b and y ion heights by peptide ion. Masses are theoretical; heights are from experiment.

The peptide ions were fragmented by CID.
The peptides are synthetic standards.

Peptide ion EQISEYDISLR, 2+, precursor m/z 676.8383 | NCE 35
1. m/z: 258.1085; Int: 0.06 b2
2. m/z: 288.2030; Int: 0.08 y2
3. m/z: 371.1925; Int: 0.05 b3
4. m/z: 375.2350; Int: 0.74 y3
5. m/z: 458.2245; Int: 0.01 b4
6. m/z: 488.3191; Int: 0.18 y4
7. m/z: 491.7456; Int: 0.01 y8++
8. m/z: 548.2877; Int: 0.17 y9++
9. m/z: 587.2672; Int: 0.07 b5
10. m/z: 603.3461; Int: 0.47 y5
11. m/z: 750.3304; Int: 0.07 b6
12. m/z: 766.4094; Int: 0.96 y6
13. m/z: 865.3574; Int: 0.03 b7
14. m/z: 895.4520; Int: 0.32 y7
15. m/z: 978.4415; Int: 0.08 b8
16. m/z: 982.4840; Int: 1.00 y8
17. m/z: 1065.4735; Int: 0.02 b9
18. m/z: 1095.5681; Int: 0.31 y9
19. m/z: 1178.5576; Int: 0.01 b10

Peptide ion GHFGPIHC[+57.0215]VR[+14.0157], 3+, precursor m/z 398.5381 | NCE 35
1. m/z: 189.1346; Int: 0.02 y1
2. m/z: 195.0876; Int: 0.20 b2
3. m/z: 288.2030; Int: 0.02 y2
4. m/z: 293.1499; Int: 0.15 y4++
5. m/z: 342.1561; Int: 0.08 b3
6. m/z: 373.6903; Int: 0.08 b7++
7. m/z: 426.7291; Int: 0.29 y7++
8. m/z: 448.2337; Int: 0.17 y3
9. m/z: 453.7056; Int: 0.01 b8++
10. m/z: 496.2303; Int: 0.02 b5
11. m/z: 500.2633; Int: 1.00 y8++
12. m/z: 585.2926; Int: 0.08 y4
13. m/z: 609.3143; Int: 0.05 b6

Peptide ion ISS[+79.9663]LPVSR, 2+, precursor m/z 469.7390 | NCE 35
1. m/z: 175.1190; Int: 0.06 y1
2. m/z: 201.1234; Int: 0.16 b2
3. m/z: 229.6397; Int: 0.23 y4++
4. m/z: 262.1510; Int: 0.08 y2
5. m/z: 361.2194; Int: 0.04 y3
6. m/z: 368.1217; Int: 0.05 b3
7. m/z: 369.6809; Int: 0.02 y6++
8. m/z: 413.1969; Int: 0.05 y7++
9. m/z: 458.2722; Int: 1.00 y4
10. m/z: 481.2058; Int: 0.01 b4
11. m/z: 571.3562; Int: 0.10 y5
12. m/z: 677.3270; Int: 0.06 b6
13. m/z: 738.3546; Int: 0.27 y6
14. m/z: 764.3590; Int: 0.04 b7
15. m/z: 825.3866; Int: 0.17 y7

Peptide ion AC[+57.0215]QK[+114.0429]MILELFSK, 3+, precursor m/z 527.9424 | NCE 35
1. m/z: 232.0750; Int: 0.06 b2
2. m/z: 234.1448; Int: 0.08 y2
3. m/z: 301.6394; Int: 0.02 b4++
4. m/z: 312.1736; Int: 0.01 y5++
5. m/z: 360.1336; Int: 0.07 b3
6. m/z: 367.1596; Int: 0.11 b5++
7. m/z: 368.7156; Int: 0.25 y6++
8. m/z: 381.2133; Int: 0.22 y3
9. m/z: 423.7017; Int: 0.72 b6++
10. m/z: 425.2577; Int: 0.19 y7++
11. m/z: 480.2437; Int: 0.56 b7++
12. m/z: 490.7779; Int: 0.11 y8++
13. m/z: 494.2973; Int: 0.22 y4
14. m/z: 544.7650; Int: 0.17 b8++
15. m/z: 601.3070; Int: 0.24 b9++
16. m/z: 602.2715; Int: 0.09 b4
17. m/z: 611.8469; Int: 0.06 y9++
18. m/z: 623.3399; Int: 0.77 y5
19. m/z: 674.8412; Int: 0.14 b10++
20. m/z: 675.8762; Int: 0.23 y10++
21. m/z: 718.3572; Int: 0.13 b11++
22. m/z: 733.3120; Int: 0.29 b5
23. m/z: 736.4240; Int: 1.00 y6
24. m/z: 846.3961; Int: 0.20 b6
25. m/z: 849.5081; Int: 0.17 y7
26. m/z: 959.4801; Int: 0.02 b7
27. m/z: 980.5485; Int: 0.02 y8

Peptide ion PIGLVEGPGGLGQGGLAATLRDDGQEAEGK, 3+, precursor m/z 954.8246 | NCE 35
1. m/z: 381.2496; Int: 0.09 b4
2. m/z: 404.2140; Int: 0.03 y4
3. m/z: 480.3181; Int: 0.09 b5
4. m/z: 533.2566; Int: 0.02 y5
5. m/z: 609.3607; Int: 0.12 b6
6. m/z: 659.8153; Int: 0.04 y12++
7. m/z: 661.3151; Int: 0.02 y6
8. m/z: 666.3821; Int: 0.06 b7
9. m/z: 695.3339; Int: 0.03 y13++
10. m/z: 718.3366; Int: 0.16 y7
11. m/z: 730.8524; Int: 0.04 y14++
12. m/z: 763.4349; Int: 0.03 b8
13. m/z: 787.3945; Int: 0.03 y15++
14. m/z: 815.9052; Int: 0.04 y16++
15. m/z: 820.4564; Int: 0.06 b9
16. m/z: 833.3635; Int: 0.20 y8
17. m/z: 844.4159; Int: 0.09 y17++
18. m/z: 877.4778; Int: 0.07 b10
19. m/z: 908.4452; Int: 0.06 y18++
20. m/z: 936.9559; Int: 0.26 y19++
21. m/z: 990.5618; Int: 0.08 b11
22. m/z: 1015.5551; Int: 0.13 b22++
23. m/z: 1022.0087; Int: 0.07 y21++
24. m/z: 1047.5834; Int: 0.05 b12
25. m/z: 1050.5194; Int: 0.07 y22++
26. m/z: 1073.0686; Int: 0.07 b23++
27. m/z: 1099.0458; Int: 0.65 y23++
28. m/z: 1101.5793; Int: 0.04 b24++
29. m/z: 1104.4916; Int: 0.04 y10
30. m/z: 1127.5565; Int: 1.00 y24++
31. m/z: 1165.6086; Int: 0.04 b25++
32. m/z: 1175.6418; Int: 0.04 b13
33. m/z: 1192.0779; Int: 0.75 y25++
34. m/z: 1217.5757; Int: 0.04 y11
35. m/z: 1230.1299; Int: 0.04 b26++
36. m/z: 1232.6633; Int: 0.06 b14
37. m/z: 1241.6121; Int: 0.52 y26++
38. m/z: 1265.6484; Int: 0.04 b27++
39. m/z: 1289.6848; Int: 0.02 b15
40. m/z: 1298.1541; Int: 0.04 y27++
41. m/z: 1318.6233; Int: 0.06 y12
42. m/z: 1326.6648; Int: 0.28 y28++
43. m/z: 1330.1697; Int: 0.08 b28++
44. m/z: 1358.6804; Int: 0.03 b29++
45. m/z: 1389.6605; Int: 0.02 y13
46. m/z: 1460.6976; Int: 0.01 y14
47. m/z: 1473.8060; Int: 0.01 b17

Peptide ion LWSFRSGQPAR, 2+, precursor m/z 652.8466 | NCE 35
1. m/z: 246.1561; Int: 0.01 y2
2. m/z: 300.1707; Int: 0.25 b2
3. m/z: 308.1641; Int: 0.03 y6++
4. m/z: 343.2088; Int: 0.30 y3
5. m/z: 345.6897; Int: 0.01 b5++
6. m/z: 386.2146; Int: 0.04 y7++
7. m/z: 387.2027; Int: 0.07 b3
8. m/z: 389.2057; Int: 0.06 b6++
9. m/z: 417.7165; Int: 0.03 b7++
10. m/z: 459.7488; Int: 0.16 y8++
11. m/z: 471.2674; Int: 0.12 y4
12. m/z: 481.7458; Int: 0.04 b8++
13. m/z: 503.2649; Int: 0.36 y9++
14. m/z: 528.2889; Int: 0.28 y5
15. m/z: 530.2722; Int: 0.04 b9++
16. m/z: 534.2711; Int: 0.03 b4
17. m/z: 565.7907; Int: 0.04 b10++
18. m/z: 596.3045; Int: 0.36 y10++
19. m/z: 615.3209; Int: 0.93 y6
20. m/z: 690.3722; Int: 0.51 b5
21. m/z: 771.4220; Int: 0.03 y7
22. m/z: 777.4042; Int: 0.09 b6
23. m/z: 834.4257; Int: 0.13 b7
24. m/z: 918.4904; Int: 0.06 y8
25. m/z: 962.4843; Int: 1.00 b8
26. m/z: 1005.5225; Int: 0.06 y9
27. m/z: 1059.5370; Int: 0.04 b9
28. m/z: 1130.5741; Int: 0.91 b10

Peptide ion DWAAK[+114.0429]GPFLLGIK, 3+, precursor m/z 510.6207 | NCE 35
1. m/z: 302.1135; Int: 0.24 b2
2. m/z: 317.2183; Int: 0.04 y3
3. m/z: 343.6665; Int: 0.02 b5++
4. m/z: 372.1772; Int: 0.02 b6++
5. m/z: 373.1506; Int: 0.07 b3
6. m/z: 394.2574; Int: 0.13 y7++
7. m/z: 420.7036; Int: 0.02 b7++
8. m/z: 422.7682; Int: 0.11 y8++
9. m/z: 430.3024; Int: 0.05 y4
10. m/z: 444.1878; Int: 0.05 b4
11. m/z: 494.2378; Int: 0.03 b8++
12. m/z: 543.3865; Int: 0.14 y5
13. m/z: 550.7798; Int: 0.02 b9++
14. m/z: 579.3557; Int: 0.25 y10++
15. m/z: 607.3218; Int: 0.02 b10++
16. m/z: 614.8743; Int: 1.00 y11++
17. m/z: 635.8326; Int: 0.01 b11++
18. m/z: 686.3256; Int: 0.04 b5
19. m/z: 690.4549; Int: 0.03 y6
20. m/z: 692.3746; Int: 0.02 b12++
21. m/z: 707.9139; Int: 0.02 y12++
22. m/z: 743.3471; Int: 0.02 b6
23. m/z: 787.5076; Int: 0.04 y7
24. m/z: 844.5291; Int: 0.08 y8

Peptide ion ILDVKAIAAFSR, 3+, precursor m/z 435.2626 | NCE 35
1. m/z: 175.1190; Int: 0.03 y1
2. m/z: 205.1133; Int: 0.07 y3++
3. m/z: 227.1754; Int: 0.14 b2
4. m/z: 240.6319; Int: 0.02 y4++
5. m/z: 262.1510; Int: 0.04 y2
6. m/z: 276.1505; Int: 0.03 y5++
7. m/z: 320.7050; Int: 0.03 b6++
8. m/z: 342.2024; Int: 0.03 b3
9. m/z: 368.2110; Int: 0.01 y7++
10. m/z: 377.2471; Int: 0.03 b7++
11. m/z: 409.2194; Int: 0.12 y3
12. m/z: 412.7657; Int: 0.03 b8++
13. m/z: 441.2708; Int: 0.01 b4
14. m/z: 448.2842; Int: 0.03 b9++
15. m/z: 480.2565; Int: 0.08 y4
16. m/z: 481.7927; Int: 0.09 y9++
17. m/z: 539.3062; Int: 1.00 y10++
18. m/z: 551.2936; Int: 0.11 y5
19. m/z: 569.3657; Int: 0.02 b5
20. m/z: 595.8482; Int: 0.17 y11++
21. m/z: 640.4028; Int: 0.02 b6
22. m/z: 735.4148; Int: 0.02 y7
23. m/z: 753.4869; Int: 0.03 b7
24. m/z: 824.5240; Int: 0.02 b8

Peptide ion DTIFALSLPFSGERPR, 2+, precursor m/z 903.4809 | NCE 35
1. m/z: 272.1717; Int: 0.02 y2
2. m/z: 330.1660; Int: 0.01 b3
3. m/z: 428.2728; Int: 0.05 y3
4. m/z: 473.2487; Int: 0.03 y8++
5. m/z: 477.2344; Int: 0.01 b4
6. m/z: 529.7907; Int: 0.05 y9++
7. m/z: 548.2715; Int: 0.03 b5
8. m/z: 573.3067; Int: 0.02 y10++
9. m/z: 614.3369; Int: 0.02 y5
10. m/z: 629.8488; Int: 0.02 y11++
11. m/z: 661.3555; Int: 0.02 b6
12. m/z: 665.3673; Int: 0.03 y12++
13. m/z: 701.3689; Int: 0.03 y6
14. m/z: 738.9016; Int: 0.05 y13++
15. m/z: 748.3876; Int: 0.02 b7
16. m/z: 795.4435; Int: 0.04 y14++
17. m/z: 845.9674; Int: 1.00 y15++
18. m/z: 848.4373; Int: 0.02 y7
19. m/z: 945.4901; Int: 0.23 y8
20. m/z: 1058.5741; Int: 0.08 y9
21. m/z: 1145.6062; Int: 0.09 y10
22. m/z: 1258.6902; Int: 0.04 y11
23. m/z: 1329.7274; Int: 0.03 y12
24. m/z: 1476.7958; Int: 0.02 y13
25. m/z: 1534.7900; Int: 0.08 b14
26. m/z: 1631.8428; Int: 0.01 b15